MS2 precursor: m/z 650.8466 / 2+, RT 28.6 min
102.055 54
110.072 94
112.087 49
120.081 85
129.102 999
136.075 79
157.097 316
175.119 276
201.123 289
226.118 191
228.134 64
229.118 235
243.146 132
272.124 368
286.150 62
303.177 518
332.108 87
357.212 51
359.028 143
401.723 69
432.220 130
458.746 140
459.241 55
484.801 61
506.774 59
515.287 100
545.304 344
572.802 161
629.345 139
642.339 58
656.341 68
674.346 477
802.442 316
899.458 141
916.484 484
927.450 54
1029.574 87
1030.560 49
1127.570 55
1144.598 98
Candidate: [+43.0058]-IDINKEIEQR, 99%
Modifications: carbamylation on the N-terminus; Elemental formula: C54H93N17O20; Calculated monoisotopic mass: 1299.6783 Da; Precursor mass error: +0.3 ppm; Explained intensity: 86%; Backbone bonds with an ion: 9 of 9; From protein: Desmoglein-2 (DSG2, Q14126); Protein positions: 845-854; Stretches of unproven order: none
Matched peaks: 102.055 imm. E, 112.087 imm. R-NH3, 129.102 a1, 157.097 b1, 175.119 y1, 201.123 internal DI-CO, 228.134 internal IN, 229.118 internal DI, 243.146 internal NK, 272.124 b2, 286.150 y2-NH3, 303.177 y2, 357.212 a3, 401.723 y6++, 432.220 y3, 458.746 y7++, 506.774 y8-NH3++, 515.287 y8++, 545.304 y4, 572.802 y9++, 642.339 precursor-NH3++, 656.341 y5-H2O, 674.346 y5, 802.442 y6, 899.458 y7-NH3, 916.484 y7, 1029.574 y8, 1127.570 y9-NH3, 1144.598 y9

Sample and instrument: Organism: Homo sapiens. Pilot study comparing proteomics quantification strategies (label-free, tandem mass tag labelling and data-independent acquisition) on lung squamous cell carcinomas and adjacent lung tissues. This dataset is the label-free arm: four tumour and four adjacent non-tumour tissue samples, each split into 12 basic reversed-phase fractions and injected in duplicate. Recorded for this sample: material: lung tissue; clinical group: lung squamous cell carcinoma tumor; method: label-free LC-MS/MS, Q Exactive, basic reversed-phase fractionation; fraction: bRPLC fraction 04. Protease: trypsin. Fragment ions were generated by HCD.